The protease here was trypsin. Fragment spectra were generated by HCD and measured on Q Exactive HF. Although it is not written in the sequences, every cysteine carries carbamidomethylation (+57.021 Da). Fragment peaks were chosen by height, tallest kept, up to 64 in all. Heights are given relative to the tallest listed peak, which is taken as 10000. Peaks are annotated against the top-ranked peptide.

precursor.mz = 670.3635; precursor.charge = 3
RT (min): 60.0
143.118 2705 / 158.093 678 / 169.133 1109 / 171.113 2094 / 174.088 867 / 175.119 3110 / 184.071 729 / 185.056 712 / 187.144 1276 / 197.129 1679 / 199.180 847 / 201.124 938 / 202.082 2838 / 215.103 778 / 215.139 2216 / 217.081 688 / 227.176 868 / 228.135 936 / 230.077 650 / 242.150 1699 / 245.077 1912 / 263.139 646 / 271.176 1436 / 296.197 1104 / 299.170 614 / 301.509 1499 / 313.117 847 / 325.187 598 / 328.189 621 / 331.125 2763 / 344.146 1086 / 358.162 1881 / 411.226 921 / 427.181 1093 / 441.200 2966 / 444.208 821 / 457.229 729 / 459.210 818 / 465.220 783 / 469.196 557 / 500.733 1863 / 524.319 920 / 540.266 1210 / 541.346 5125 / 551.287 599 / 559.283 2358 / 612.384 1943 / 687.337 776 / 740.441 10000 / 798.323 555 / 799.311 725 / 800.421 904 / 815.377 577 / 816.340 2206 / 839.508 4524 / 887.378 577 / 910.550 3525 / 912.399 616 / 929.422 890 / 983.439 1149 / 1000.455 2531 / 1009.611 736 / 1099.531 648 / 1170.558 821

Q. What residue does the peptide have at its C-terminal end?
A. Arginine, i.e. R.

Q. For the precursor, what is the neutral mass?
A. 2008.069 Da; that is (m/z − 1.00728) times 3.

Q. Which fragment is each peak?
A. y8 = 740.441, y5 = 541.346, y9 = 839.508, y10 = 910.550, y1 = 175.119, b2 = 202.082, b3 = 331.125, int AV-CO = 143.118, b9 = 1000.455, b7 = 816.340, int AV = 171.113, y6 = 612.384, int DE = 245.077, int DEI = 358.162, int IQ = 242.150, int PV = 197.129, y5^2 = 271.176, b9-NH3 = 983.439, int PV-CO = 169.133, int PVV = 296.197, b4-NH3 = 427.181, int VAG = 228.135, y5-NH3 = 524.319, b8 = 929.422, a2 = 174.088, b3-H2O = 313.117, b4 = 444.208, b11 = 1170.558, y11 = 1009.611, b2-H2O = 184.071, b7-NH3 = 799.311, b2-NH3 = 185.056, int SE = 217.081, y1-NH3 = 158.093, b10 = 1099.531, b8-NH3 = 912.399, int AVAG = 299.170, int GAPV = 325.187, b7-H2O = 798.323

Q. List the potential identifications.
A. NSEIQDEIAVAVAGAPVVAR
Est. probability: 0.99

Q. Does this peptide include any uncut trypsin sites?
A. Zero missed sites.

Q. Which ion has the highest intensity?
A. Peak m/z 740.441 -> y8: the last 8 residues (AGAPVVAR), charge 1+.

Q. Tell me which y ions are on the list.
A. y1, y5, y6, y8, y9, y10 and y11.